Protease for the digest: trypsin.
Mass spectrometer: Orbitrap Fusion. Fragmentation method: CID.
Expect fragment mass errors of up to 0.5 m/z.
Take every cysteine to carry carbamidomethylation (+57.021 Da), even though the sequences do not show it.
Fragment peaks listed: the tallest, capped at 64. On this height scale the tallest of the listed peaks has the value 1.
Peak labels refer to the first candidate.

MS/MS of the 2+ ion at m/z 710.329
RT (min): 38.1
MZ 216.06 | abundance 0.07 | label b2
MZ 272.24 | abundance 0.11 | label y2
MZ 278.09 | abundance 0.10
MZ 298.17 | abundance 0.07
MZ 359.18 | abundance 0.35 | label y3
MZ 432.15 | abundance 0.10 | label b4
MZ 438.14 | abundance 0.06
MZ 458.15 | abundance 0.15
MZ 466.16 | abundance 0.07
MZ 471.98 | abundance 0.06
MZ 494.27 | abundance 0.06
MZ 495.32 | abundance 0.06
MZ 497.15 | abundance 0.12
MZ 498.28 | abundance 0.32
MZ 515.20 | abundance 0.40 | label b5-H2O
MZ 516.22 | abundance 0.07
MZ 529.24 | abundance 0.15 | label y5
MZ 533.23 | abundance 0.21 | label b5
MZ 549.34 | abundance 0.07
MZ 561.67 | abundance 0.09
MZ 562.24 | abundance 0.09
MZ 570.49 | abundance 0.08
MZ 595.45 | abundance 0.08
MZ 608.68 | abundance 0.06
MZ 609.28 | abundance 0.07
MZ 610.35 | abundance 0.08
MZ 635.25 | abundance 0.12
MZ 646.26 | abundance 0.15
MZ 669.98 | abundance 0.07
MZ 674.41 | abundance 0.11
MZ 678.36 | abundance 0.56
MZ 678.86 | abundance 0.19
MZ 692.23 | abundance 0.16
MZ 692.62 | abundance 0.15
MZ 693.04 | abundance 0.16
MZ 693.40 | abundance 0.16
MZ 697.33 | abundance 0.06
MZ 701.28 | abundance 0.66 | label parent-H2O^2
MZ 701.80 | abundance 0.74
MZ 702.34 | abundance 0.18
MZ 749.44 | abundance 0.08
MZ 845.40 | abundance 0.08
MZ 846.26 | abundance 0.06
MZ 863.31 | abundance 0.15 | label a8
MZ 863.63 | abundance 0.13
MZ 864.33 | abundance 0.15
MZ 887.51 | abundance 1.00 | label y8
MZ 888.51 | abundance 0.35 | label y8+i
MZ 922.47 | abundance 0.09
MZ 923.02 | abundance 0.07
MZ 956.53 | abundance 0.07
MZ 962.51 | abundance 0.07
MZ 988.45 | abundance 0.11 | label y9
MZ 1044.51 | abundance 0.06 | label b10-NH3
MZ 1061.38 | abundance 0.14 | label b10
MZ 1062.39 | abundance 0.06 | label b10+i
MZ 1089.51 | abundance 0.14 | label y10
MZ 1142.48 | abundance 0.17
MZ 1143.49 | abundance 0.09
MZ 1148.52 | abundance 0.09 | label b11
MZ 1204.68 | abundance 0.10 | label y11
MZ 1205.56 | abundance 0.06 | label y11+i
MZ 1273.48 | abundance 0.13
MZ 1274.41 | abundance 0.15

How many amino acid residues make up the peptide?
Residues: 13.

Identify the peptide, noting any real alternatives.
NTDTTPTCGLSPR
Reliability: 0.99

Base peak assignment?
The ion y8 gives the peak at m/z 887.51; it corresponds to the last 8 residues (PTCGLSPR), charge 1+.

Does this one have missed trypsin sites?
Missed sites: 0.